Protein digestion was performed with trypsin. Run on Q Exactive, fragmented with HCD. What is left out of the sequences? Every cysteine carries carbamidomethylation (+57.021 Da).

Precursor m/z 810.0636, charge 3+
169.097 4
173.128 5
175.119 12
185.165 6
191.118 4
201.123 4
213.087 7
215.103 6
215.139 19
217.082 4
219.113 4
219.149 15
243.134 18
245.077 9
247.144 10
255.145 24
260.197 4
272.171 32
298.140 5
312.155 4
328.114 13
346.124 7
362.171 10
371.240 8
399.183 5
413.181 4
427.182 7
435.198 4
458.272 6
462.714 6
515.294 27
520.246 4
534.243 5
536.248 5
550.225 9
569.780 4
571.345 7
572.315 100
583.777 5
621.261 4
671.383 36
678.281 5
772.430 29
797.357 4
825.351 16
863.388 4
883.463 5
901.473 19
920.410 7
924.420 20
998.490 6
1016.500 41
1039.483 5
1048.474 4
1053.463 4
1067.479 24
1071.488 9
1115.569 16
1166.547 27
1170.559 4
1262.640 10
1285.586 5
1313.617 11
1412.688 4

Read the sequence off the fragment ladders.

The precursor's neutral mass is 2427.169 Da, given m/z 810.0636 and charge 3+.

y ladder as read from the C-terminus, with water plus a proton (19.018) as the base:
y1 175.119: +156.101 = R
y2 272.171: +97.052 = P
y3 371.240: +99.069 = V
y4 458.272: +87.032 = S
y5 515.294: +57.022 = G
y6 572.315: +57.021 = G
y7 671.383: +99.068 = V
y8 772.430: +101.047 = T
y9 901.473: +129.043 = E
y10 1016.500: +115.027 = D
y11 1115.569: +99.069 = V
y12 1262.640: +147.071 = F
From the last y ion to the whole peptide (MH+): 1165.54 = unidentified residues

The b ladder begins at 1.007 (a proton) and is read from the N-terminus:
b2 243.134: +242.127 = a gap that fits E + L/I, or K + N (order open)
b? 863.388: +620.254 = unidentified residues
b? 920.410: +57.022 = G
b? 1067.479: +147.069 = F
b? 1166.547: +99.068 = V
b? 1313.617: +147.070 = F
b? 1412.688: +99.071 = V

These singly charged ions give only part of the sequence: <242.127><620.254>GFVFVDETVGGSVPR.

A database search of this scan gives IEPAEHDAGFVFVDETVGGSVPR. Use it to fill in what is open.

Gap 242.127 -> IE (242.127)
Gap 620.254 -> PAEHDA (620.255)
Whole peptide: calculated 2427.171 Da, measured 2427.169.

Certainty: 99%
Fragment ions: 175.119 -> y1, 272.171 -> y2, 371.240 -> y3, 458.272 -> y4, 515.294 -> y5, 572.315 -> y6, 671.383 -> y7, 772.430 -> y8, 901.473 -> y9, 1016.500 -> y10, 1115.569 -> y11, 1262.640 -> y12, 243.134 -> b2, 863.388 -> b8, 920.410 -> b9, 1067.479 -> b10, 534.243 -> b10++, 1166.547 -> b11, 583.777 -> b11++, 1313.617 -> b12, 1412.688 -> b13, 255.145 -> y2-NH3, 883.463 -> y9-H2O, 998.490 -> y10-H2O, 215.139 -> a2, 1039.483 -> a10, 169.097 -> PA internal, 173.128 -> TV-CO internal, 201.123 -> TV internal, 215.103 -> VD internal, 217.082 -> DE-CO internal, 219.149 -> FV-CO internal, 245.077 -> DE internal, 247.144 -> FV internal, 298.140 -> EPA internal, 328.114 -> DET-H2O internal, 346.124 -> DET internal, 362.171 -> FVD internal, 427.182 -> EPAE internal, 435.198 -> PAEH internal, 550.225 -> PAEHD internal, 621.261 -> PAEHDA internal